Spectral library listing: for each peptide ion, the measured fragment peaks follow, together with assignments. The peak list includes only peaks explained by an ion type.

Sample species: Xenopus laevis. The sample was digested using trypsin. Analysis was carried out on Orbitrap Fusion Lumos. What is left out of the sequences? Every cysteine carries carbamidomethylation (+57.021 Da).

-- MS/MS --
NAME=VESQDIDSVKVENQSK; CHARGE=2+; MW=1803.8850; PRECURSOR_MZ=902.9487
m/z	Abund	annotation
101.071	21.9	imm. Q
129.102	37.8	y1-H2O
147.113	20.2	y1
201.123	45.3	a2
216.098	23.6	int(SQ)
229.118	90.7	b2
234.146	50.4	y2
331.126	64.2	int(SQD)
476.247	39.6	y4
541.224	19.2	b5-H2O
559.238	57.9	b5
605.288	72.4	y5
704.358	55.2	y6
780.383	21.9	y14-NH3^2
788.899	90.8	y14^2
832.453	60.6	y7
844.413	24.7	y15-H2O^2
853.411	26.1	y15^2
893.946	36.6	p-H2O^2
894.443	50.2	p-NH3^2
1018.555	49.0	y9
1133.584	100.0	y10
1246.661	39.9	y11
1329.648	26.8	b12
1361.686	28.7	y12
1576.764	20.2	y14
ID confidence: 99%

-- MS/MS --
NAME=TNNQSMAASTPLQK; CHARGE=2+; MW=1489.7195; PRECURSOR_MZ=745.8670
m/z	Abund	annotation
147.113	13.8	y1
199.072	6.7	b2-NH3
216.098	56.1	b2
243.109	22.3	int(NQ)
257.161	9.2	y2-H2O
258.145	8.1	y2-NH3
275.171	15.8	y2
312.131	8.2	b3-H2O
313.116	14.1	b3-NH3
330.141	24.7	b3
339.204	18.1	int(PLQ)
441.175	7.5	b4-NH3
458.199	14.3	b4
485.309	100.0	y4
527.221	5.1	b5-H2O
528.209	20.5	b5-NH3
586.356	21.7	y5
673.389	42.4	y6
727.399	6.7	y7-NH3
736.857	6.4	p-H2O^2
815.461	64.7	y8
946.505	41.0	y9
1033.532	73.3	y10
1144.566	10.6	y11-NH3
1161.589	8.7	y11
1162.596	9.2	y11 M+1
1275.636	12.5	y12
ID confidence: 99%